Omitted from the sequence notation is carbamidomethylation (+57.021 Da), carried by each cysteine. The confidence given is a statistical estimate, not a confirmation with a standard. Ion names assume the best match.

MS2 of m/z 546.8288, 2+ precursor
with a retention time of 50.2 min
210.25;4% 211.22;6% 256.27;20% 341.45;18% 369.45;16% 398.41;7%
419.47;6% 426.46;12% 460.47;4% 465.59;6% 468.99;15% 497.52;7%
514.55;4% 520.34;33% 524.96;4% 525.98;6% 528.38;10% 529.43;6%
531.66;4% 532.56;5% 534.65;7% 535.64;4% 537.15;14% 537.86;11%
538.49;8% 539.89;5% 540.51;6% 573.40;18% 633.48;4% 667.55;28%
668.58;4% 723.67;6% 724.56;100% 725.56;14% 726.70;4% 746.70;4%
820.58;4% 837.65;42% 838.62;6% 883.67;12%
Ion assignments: 210.25: y2 +GK[+6.0201]; 520.34: y5 +PNV; 667.55: y6 +F; 724.56: y7 +G; 837.65: y8 +I; 419.47: y8 2+; 468.99: y9 2+ +V; 497.52: y10 2+ +G; 256.27: b3 +VGV; 369.45: b4 +I; 426.46: b5 +G; 573.40: b6 +F; 883.67: b9 +PNV; 820.58: y8-NH3; 341.45: a4; 398.41: a5; 537.86: prec-H2O 2+; 668.58: y6 iso1; 725.56: y7 iso1; 838.62: y8 iso1
Shortlist:
1) VGVIGFPNVGK[+6.0201]: 99%
Modified residues: a heavy SILAC label on K11 | Precursor mass error: -0.4 ppm | Intensity explained: 76% | Bonds covered: 7 of 10 | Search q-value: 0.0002 | Protein: Guanine nucleotide-binding protein-like 3 (GNL3, Q9BVP2) | Order not shown by the fragments: P7-V9, G10-K11

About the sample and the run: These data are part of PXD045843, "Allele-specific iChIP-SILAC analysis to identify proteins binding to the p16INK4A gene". Sample: Homo sapiens. Digest: trypsin. Data were collected with CID fragmentation on LTQ Orbitrap Velos. Fragments were measured at unit resolution, so match them within 0.5 m/z.